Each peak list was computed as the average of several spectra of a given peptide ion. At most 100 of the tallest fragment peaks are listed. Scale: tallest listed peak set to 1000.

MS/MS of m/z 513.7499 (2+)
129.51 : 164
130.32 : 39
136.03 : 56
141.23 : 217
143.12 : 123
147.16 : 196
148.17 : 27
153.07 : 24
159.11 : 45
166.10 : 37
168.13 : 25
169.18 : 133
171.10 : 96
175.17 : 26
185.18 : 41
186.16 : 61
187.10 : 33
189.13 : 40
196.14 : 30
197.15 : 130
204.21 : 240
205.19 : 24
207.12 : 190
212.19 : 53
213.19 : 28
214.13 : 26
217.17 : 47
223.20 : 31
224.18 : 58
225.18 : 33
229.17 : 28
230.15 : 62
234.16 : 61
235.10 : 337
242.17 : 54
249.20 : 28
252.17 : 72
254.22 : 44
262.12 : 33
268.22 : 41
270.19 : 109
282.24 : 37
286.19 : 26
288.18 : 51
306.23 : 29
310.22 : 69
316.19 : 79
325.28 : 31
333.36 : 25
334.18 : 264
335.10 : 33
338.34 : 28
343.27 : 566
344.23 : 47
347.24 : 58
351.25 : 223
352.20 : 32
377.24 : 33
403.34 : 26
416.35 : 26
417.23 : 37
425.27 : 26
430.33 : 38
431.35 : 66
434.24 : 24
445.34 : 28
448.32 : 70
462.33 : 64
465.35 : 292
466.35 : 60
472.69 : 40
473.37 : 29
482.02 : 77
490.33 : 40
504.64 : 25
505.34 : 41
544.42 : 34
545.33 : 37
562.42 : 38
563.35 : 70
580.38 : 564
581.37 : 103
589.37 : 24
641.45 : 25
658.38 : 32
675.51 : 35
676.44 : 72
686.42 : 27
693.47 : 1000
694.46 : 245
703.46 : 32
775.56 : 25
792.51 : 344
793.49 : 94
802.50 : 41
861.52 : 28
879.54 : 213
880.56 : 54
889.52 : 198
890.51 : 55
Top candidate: M(+15.99)SVLDNFGK (99%)
Formula: C44H71N11O15S | Bond coverage: 8 of 8
Assignments: y6 (693.47); y5 (580.38); y7 (792.51); b2 (235.10); y4 (465.35); b3 (334.18); y6 13C (694.46); y2 (204.21); y3 (351.25); y8 (879.54); y1 (147.16); a2 (207.12); y5 13C (581.37); y7 13C (793.49); b3-H2O (316.19); y4-NH3 (448.32); y5-NH3 (563.35); y2-H2O (186.16); y4 13C (466.35); b2-H2O (217.17); y3 13C (352.20); b6-H2O (658.38); a3 (306.23); y8-H2O (861.52)

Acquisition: The origin of the sample is Zea mays. The peptide ions were fragmented by HCD. Low-resolution MS/MS; allow 0.5 m/z on fragment masses.